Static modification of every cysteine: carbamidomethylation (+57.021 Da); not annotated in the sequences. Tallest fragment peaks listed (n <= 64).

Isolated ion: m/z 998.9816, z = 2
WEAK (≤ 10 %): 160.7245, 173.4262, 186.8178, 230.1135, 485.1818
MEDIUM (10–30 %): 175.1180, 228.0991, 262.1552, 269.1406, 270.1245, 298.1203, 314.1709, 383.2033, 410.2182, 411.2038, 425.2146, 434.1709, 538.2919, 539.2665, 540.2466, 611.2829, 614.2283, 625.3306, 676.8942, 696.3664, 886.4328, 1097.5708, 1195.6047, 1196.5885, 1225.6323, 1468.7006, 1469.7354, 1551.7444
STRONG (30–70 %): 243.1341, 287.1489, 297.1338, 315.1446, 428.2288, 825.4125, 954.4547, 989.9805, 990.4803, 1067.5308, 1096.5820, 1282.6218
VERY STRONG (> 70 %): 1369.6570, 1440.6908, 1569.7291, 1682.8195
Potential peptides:
* QWLEASSQLEEASIYSR 0.99
Modified residues: none
Chemical formula: C87H133N23O31
Matched intensity: 80%
Cleavages seen: 15 of 16
From protein: Phosphatidylserine lipase ABHD16A (ABHD16A, O95870)
Organism: Homo sapiens
Measured neutral mass: 1995.949 Da
Peak labels:
1440.6908: y13
1369.6570: y12
1569.7291: y14
1682.8195: y15
954.4547: y8
287.1489: a2
990.4803: parent-17^2
1282.6218: y11
1067.5308: y9
989.9805: parent-18^2
315.1446: b2
428.2288: b3
825.4125: y7
297.1338: b2-18
243.1341: int. LE
425.2146: y3
696.3664: y6
411.2038: b3-17
625.3306: y5
1195.6047: y10
540.2466: b4-17
175.1180: y1
1551.7444: y14-18
539.2665: b4-18
611.2829: b5-17
410.2182: b3-18
538.2919: y4
298.1203: b2-17
262.1552: y2
314.1709: int. LEA

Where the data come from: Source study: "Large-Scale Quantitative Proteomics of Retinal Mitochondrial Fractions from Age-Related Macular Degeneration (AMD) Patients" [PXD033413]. The biological material was derived from Homo sapiens. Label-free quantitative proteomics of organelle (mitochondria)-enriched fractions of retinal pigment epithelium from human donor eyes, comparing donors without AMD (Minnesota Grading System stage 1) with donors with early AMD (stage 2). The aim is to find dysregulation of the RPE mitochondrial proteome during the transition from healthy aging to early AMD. The sample: material: retinal pigment epithelium, organelle-enriched fraction; clinical group: no AMD (Minnesota Grading System stage 1). For digestion, trypsin was used. Source instrument: Orbitrap Fusion Lumos.